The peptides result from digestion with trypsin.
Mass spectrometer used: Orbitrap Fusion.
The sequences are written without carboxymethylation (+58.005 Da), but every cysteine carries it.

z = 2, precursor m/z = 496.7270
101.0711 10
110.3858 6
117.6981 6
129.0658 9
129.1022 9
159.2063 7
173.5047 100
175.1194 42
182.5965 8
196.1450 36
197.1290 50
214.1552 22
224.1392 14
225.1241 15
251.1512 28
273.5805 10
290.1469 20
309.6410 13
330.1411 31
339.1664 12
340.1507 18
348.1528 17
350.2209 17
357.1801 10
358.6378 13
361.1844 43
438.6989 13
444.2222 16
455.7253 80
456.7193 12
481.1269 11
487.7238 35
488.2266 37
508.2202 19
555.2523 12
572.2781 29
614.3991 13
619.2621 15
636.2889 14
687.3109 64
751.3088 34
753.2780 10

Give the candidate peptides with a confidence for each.
QLDQM(+15.99)ADR, 99%

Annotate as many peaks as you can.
[(175.1194, "y1"), (290.1469, "y2"), (361.1844, "y3"), (508.2202, "y4"), (751.3088, "y6"), (357.1801, "b3"), (444.2222, "y4-CH4SO"), (572.2781, "y5-CH4SO"), (309.6410, "y5-H2O(2+)"), (687.3109, "y6-CH4SO"), (224.1392, "b2-H2O"), (225.1241, "b2-NH3"), (339.1664, "b3-H2O"), (340.1507, "b3-NH3"), (101.0711, "a1"), (214.1552, "a2"), (487.7238, "prec-H2O(2+)"), (488.2266, "prec-H2O(2+)+i")]

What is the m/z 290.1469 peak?
That peak, m/z 290.1469, is y2: the last 2 residues (DR), charge 1+.